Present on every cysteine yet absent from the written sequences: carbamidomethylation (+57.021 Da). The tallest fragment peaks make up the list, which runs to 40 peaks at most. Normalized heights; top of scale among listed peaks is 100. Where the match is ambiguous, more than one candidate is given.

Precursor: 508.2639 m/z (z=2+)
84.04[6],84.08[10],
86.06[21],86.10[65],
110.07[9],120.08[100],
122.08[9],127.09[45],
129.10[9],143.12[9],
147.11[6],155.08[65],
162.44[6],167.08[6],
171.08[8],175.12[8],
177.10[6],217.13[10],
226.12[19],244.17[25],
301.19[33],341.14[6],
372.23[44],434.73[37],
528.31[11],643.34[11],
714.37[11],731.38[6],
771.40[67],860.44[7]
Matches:
1. FPGADGVAGPK - 0.99
Mods: none
Molecular formula: C46H70N12O14
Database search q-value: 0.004
Protein: Collagen alpha-1(I) chain (COL1A1, P02452)
Position in protein: 495-505
Peaks accounted for:
84.04[6] <?>,84.08[10] <Imm-K-NH3>,
86.06[21] <?>,86.10[65] <?>,
110.07[9] <?>,120.08[100] <Imm-F>,
122.08[9] <?>,127.09[45] <int PG-CO>,
129.10[9] <y1-H2O>,143.12[9] <?>,
147.11[6] <y1>,155.08[65] <int PG>,
162.44[6] <?>,167.08[6] <?>,
171.08[8] <?>,175.12[8] <?>,
177.10[6] <?>,217.13[10] <a2>,
226.12[19] <int PGA>,244.17[25] <y2>,
301.19[33] <y3>,341.14[6] <int PGAD>,
372.23[44] <y4>,434.73[37] <y10(2+)>,
528.31[11] <y6>,643.34[11] <y7>,
714.37[11] <y8>,731.38[6] <?>,
771.40[67] <y9>,860.44[7] <?>

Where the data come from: Source species: Homo sapiens. Cryo-milled skin was extracted step-wise into a cellular fraction (NaCl/CHAPS), a soluble ECM fraction (chaotrope) and an insoluble ECM fraction (CNBr digest). Each fraction was digested by FASP with trypsin and analysed by nanoLC C18 120-min gradient on an LTQ Orbitrap Velos with top-20 CID. Experimental condition: material: skin, inner arm (sun-protected); extract: insoluble ECM fraction (CNBr digest). Proteins were proteolysed with trypsin. MS instrument: LTQ Orbitrap Velos.